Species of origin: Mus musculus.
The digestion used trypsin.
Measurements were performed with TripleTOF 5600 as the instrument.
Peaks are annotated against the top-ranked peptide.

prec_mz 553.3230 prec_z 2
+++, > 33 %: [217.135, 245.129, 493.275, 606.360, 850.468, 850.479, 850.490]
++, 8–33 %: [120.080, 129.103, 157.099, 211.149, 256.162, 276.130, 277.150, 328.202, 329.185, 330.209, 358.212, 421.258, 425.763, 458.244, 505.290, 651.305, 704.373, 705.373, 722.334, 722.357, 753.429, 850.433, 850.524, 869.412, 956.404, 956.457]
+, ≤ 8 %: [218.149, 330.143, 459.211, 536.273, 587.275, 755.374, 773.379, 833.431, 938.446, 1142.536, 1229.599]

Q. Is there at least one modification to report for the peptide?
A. No modifications to list.

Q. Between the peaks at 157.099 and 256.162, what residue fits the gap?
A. Measured gap 99.063 versus residue mass 99.068: a match to valine (V).

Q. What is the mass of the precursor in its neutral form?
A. Multiplying (m/z − 1.00728) by 2 gives a neutral mass of 1104.631 Da.

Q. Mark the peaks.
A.
218.149 → y2 +AK
493.275 → y4 +FQ
606.360 → y5 +I
753.429 → y6 +F
850.479 → y7 +P
157.099 → b2 +GV
256.162 → b3 +V
329.185 → y3-NH3
129.103 → a2
358.212 → int. PFI
704.373 → int. PFIFQA
120.080 → F immonium

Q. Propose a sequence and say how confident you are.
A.
- GVVPFIFQAK	0.99

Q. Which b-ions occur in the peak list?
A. b2 and b3.

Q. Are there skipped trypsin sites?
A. Zero.

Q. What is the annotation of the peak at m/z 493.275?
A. The ion y4 accounts for m/z 493.275: the last 4 residues (FQAK), charge 1+.